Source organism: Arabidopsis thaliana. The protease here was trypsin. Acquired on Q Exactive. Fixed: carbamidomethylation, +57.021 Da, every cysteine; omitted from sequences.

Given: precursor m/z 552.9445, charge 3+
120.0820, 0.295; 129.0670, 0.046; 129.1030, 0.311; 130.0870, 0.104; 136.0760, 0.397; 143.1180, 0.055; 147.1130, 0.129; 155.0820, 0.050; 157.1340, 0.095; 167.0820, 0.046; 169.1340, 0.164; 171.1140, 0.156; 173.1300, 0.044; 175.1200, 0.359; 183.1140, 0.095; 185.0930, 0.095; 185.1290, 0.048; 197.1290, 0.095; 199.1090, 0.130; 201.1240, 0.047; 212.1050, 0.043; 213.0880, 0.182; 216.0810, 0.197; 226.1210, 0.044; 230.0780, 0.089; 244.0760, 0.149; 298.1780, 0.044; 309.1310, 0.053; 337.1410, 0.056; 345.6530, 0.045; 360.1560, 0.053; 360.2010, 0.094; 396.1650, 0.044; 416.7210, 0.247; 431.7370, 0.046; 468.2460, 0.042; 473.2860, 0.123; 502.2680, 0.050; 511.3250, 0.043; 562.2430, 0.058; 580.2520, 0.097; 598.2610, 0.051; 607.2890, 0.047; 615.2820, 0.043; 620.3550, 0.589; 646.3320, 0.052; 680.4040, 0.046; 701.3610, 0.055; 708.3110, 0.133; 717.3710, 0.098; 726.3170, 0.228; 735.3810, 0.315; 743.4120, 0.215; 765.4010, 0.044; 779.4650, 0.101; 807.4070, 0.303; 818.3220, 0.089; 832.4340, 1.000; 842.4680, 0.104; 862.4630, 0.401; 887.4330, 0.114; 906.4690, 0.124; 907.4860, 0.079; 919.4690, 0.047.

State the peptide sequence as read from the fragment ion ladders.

The precursor ion at m/z 552.9445 carries charge 3+, so its neutral mass is 1655.812 Da.

In the y series, reading runs from the C-terminus and begins at water plus a proton (19.018):
y1 175.1200: +156.1022 = R
y3 360.2010: +185.0810 = a mass that would fit A + N, or G + Q
y4 473.2860: +113.0850 = L/I
y5 620.3550: +147.0690 = F
y6 735.3810: +115.0260 = D
y7 832.4340: +97.0530 = P
From the final y ion to the whole peptide (MH+): 824.38 = an unassigned stretch

The b series goes from the N-terminus, and its starting value is a proton (1.007):
b? 309.1310: +308.1237 = an unassigned stretch
b? 396.1650: +87.0340 = S
b? 598.2610: +202.0960 = a mass that would fit A + M, or T + T
b? 726.3170: +128.0560 = Q

Joining the ladders at b 726.3170 and y 832.4340: 99.08 = V

So far the sequence reads [gap 308.1237]S[gap 202.0960]QVPDFL[gap 185.0810]R, with masses in place of the unread parts. L is written for L/I.

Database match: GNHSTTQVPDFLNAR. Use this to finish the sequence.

- GNH: calculated 308.123, observed 308.1237
- TT: calculated 202.095, observed 202.0960
- NA: calculated 185.080, observed 185.0810
Calculated mass 1655.802 Da; observed 1655.812 Da.

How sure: 99%
Interpreted peaks:
175.1200	y1+
360.2010	y3+
473.2860	y4+
620.3550	y5+
735.3810	y6+
832.4340	y7+
416.7210	y7++
309.1310	b3+
396.1650	b4+
598.2610	b6+
726.3170	b7+
717.3710	y6-H2O+
580.2520	b6-H2O+
708.3110	b7-H2O+
169.1340	int. VP-CO
185.0930	int. PD-CO
197.1290	int. VP
213.0880	int. PD
360.1560	int. PDF
120.0820	Imm-F